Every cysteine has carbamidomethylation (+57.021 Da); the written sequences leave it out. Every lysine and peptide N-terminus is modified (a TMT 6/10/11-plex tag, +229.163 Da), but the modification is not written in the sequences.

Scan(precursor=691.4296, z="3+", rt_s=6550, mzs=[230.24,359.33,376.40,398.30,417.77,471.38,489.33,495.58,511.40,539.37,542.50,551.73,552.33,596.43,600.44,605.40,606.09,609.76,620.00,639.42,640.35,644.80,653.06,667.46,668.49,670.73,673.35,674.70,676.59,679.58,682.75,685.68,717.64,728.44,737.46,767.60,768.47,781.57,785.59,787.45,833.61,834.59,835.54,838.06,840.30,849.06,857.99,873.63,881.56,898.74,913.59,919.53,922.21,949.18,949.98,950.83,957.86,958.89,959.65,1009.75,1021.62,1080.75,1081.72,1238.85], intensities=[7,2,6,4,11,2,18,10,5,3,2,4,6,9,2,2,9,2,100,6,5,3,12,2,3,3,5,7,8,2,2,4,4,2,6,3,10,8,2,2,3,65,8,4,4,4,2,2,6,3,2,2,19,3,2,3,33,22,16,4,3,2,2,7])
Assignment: PAIQELKPPTYK
Estimated probability: 0.99
Molecular formula: C89[13C]12H165N18[15N]3O24; Calculated mass: 2071.2650 Da; Matched intensity: 54%; Species: Homo sapiens; Order not fixed by the main ion series: P9-T10
Fragment matches:
376.40  y1+
539.37  y2+
737.46  y4+
834.59  y5+
417.77  y5++
596.43  y6++
653.06  y7++
781.57  y9++
838.06  y10++
873.63  y11++
398.30  b2+
511.40  b3+
639.42  b4+
768.47  b5+
881.56  b6+
1238.85  b7+
620.00  b7++
668.49  b8++
767.60  b10++
849.06  b11++
835.54  y5+ 13C

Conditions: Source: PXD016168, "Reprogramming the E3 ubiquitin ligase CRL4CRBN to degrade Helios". Organism(s): Homo sapiens. Recorded for this sample: run type: fraction series; strain: Jurkat; material: cells; health: T-cell acute lymphoblastic leukemia cell line; time: 4 hours; tmt channels: vehicle (DMSO) x3, ALV1 1 µM, ALV2 1 µM; fraction: 15. Proteins were cut into peptides with trypsin. The instrument in this experiment was Orbitrap Fusion Lumos; ions were fragmented by CID. The fragment scans are low resolution (about ±0.5 m/z).